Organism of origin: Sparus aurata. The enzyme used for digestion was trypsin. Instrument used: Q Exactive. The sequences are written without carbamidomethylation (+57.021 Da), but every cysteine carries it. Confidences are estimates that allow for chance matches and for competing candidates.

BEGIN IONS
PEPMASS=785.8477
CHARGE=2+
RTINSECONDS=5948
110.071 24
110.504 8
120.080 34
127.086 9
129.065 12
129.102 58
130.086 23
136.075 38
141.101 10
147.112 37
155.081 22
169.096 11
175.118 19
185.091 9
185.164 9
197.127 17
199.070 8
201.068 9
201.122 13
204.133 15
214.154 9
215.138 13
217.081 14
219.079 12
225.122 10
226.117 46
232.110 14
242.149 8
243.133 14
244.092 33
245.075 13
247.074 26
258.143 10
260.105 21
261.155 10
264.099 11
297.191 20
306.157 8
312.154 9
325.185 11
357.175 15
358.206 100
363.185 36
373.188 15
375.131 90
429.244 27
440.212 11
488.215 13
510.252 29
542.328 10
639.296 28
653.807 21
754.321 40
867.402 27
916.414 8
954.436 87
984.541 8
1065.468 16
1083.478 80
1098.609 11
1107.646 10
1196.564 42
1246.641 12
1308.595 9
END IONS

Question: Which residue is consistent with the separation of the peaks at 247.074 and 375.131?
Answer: Gap: 128.057 | Match: glutamine (Q) | Residue mass: 128.059

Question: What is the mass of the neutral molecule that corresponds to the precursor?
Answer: From (m/z − 1.00728) × 2 we get 1569.681 Da.

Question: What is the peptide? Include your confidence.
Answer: MDQLESLDEFSEK, 0.99

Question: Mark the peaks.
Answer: 375.13 (b(3)+) | 954.44 (y(8)+) | 1083.48 (y(9)+) | 129.10 (y(1)-H2O+) | 1196.56 (y(10)+) | 754.32 (y(6)+) | 147.11 (y(1)+) | 363.19 (y(3)+) | 120.08 (immonium F) | 244.09 (internal-DQ) | 510.25 (y(4)+) | 639.30 (y(5)+) | 867.40 (y(7)+) | 247.07 (b(2)+) | 130.09 (y(1)-NH3+) | 653.81 (y(11)-H2O++) | 1065.47 (y(9)-H2O+) | 357.18 (internal-DQL) | 243.13 (internal-LE) | 217.08 (internal-ES) | 245.08 (internal-DE) | 488.22 (b(4)+) | 201.12 (internal-SL) | 215.14 (internal-LE-CO) | 219.08 (a(2)+) | 225.12 (internal-LE-H2O) | 258.14 (y(2)-H2O+) | 214.15 (internal-QL-CO) | 199.07 (internal-ES-H2O) | 242.15 (internal-QL)

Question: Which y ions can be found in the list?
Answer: y1, y3, y4, y5, y6, y7, y8, y9 and y10.

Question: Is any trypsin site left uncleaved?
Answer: None present.

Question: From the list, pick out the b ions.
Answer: b2, b3 and b4.

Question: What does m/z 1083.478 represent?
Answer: At m/z 1083.478 the ion is y(9)+, which denotes the last 9 residues (ESLDEFSEK), charge 1+.